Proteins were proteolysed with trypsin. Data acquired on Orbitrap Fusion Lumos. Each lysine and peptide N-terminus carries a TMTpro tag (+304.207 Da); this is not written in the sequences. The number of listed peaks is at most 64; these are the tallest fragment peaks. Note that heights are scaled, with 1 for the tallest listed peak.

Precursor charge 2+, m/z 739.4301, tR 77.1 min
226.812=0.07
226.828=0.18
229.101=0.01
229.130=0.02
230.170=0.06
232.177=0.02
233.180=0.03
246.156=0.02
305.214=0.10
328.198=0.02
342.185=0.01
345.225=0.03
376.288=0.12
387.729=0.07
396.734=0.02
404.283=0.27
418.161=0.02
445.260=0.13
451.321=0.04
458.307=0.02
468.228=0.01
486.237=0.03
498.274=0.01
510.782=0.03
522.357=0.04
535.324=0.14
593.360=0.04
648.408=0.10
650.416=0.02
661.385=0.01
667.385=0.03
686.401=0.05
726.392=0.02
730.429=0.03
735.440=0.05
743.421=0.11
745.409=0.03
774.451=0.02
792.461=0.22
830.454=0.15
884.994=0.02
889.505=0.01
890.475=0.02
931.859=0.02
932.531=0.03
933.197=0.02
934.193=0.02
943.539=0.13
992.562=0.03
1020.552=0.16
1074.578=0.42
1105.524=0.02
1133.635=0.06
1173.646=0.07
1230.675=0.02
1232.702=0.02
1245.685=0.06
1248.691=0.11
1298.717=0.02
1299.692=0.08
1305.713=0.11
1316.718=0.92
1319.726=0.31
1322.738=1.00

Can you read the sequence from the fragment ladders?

For the precursor at m/z 739.4301 in charge state 2+, the neutral mass is 1476.846 Da.

The y series is read from the C-terminus and starts from water plus a proton (19.018):
y2 246.156: +227.138 = a mass that would fit A + R, or L/I + N, or Q + V
y3 345.225: +99.069 = V
y4 458.307: +113.082 = L/I
y6 686.401: +228.094 = a mass that would fit D + L/I, or E + V, or M + P, or N + N
y7 743.421: +57.020 = G
y8 830.454: +87.033 = S
y9 943.539: +113.085 = L/I
y10 1074.578: +131.039 = M
Taking the last y ion from MH+ leaves 403.27 = V with the terminal +304.21

Reading from the N-terminal end, the b series starts at a proton (1.007):
b1 404.283: +403.276 = V with the terminal +304.21
b2 535.324: +131.041 = M
b3 648.408: +113.084 = L/I
b4 735.440: +87.032 = S
b5 792.461: +57.021 = G
b6 889.505: +97.044 = P
b7 1020.552: +131.047 = M
b8 1133.635: +113.083 = L/I
b9 1232.702: +99.067 = V
Between the last b ion and the whole peptide (MH+ - H2O): 227.14 = a mass that would fit A + R, or L/I + N, or Q + V

Partial sequence: VMLSGPMLV<227.138>. L is written for L/I.

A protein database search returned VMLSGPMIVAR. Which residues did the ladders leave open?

AR weighs 227.138, for the gap of 227.138.
The peptide's calculated mass is 1476.848 Da.

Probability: 99%
Marked peaks: {"y2-NH3": 229.130, "y2": 246.156, "intact tag": 305.214, "y3-NH3": 328.198, "int PMI": 342.185, "y3": 345.225, "a1": 376.288, "b1": 404.283, "y4": 458.307, "b2": 535.324, "b3": 648.408, "y6": 686.401, "y7-NH3": 726.392, "precursor-H2O++": 730.429, "b4": 735.440, "y7": 743.421, "b5-H2O": 774.451, "b5": 792.461, "y8": 830.454, "b6": 889.505, "y9": 943.539, "a7": 992.562, "b7": 1020.552, "y10": 1074.578, "b8": 1133.635, "b9": 1232.702}